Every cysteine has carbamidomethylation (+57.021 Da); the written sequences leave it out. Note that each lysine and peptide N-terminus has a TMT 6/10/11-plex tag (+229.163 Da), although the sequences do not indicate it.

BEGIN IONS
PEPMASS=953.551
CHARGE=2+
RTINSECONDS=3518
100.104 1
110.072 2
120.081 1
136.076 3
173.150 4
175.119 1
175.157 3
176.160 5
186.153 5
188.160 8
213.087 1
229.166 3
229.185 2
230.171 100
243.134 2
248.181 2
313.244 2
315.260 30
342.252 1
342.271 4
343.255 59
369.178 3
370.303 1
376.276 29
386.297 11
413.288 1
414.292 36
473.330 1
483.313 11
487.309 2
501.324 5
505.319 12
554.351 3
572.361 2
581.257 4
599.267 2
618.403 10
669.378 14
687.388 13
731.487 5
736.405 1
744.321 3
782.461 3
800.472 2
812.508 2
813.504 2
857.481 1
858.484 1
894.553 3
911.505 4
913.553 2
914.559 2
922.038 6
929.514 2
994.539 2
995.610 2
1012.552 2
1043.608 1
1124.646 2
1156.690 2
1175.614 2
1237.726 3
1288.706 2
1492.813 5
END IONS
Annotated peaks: no assignments
Peptide candidates: unassigned
Precursor neutral mass: 1905.087 Da

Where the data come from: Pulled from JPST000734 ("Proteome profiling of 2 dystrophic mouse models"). Organism: Mus musculus. Protein digestion was performed with trypsin. For these measurements the instrument was Q Exactive and fragmentation was done by HCD.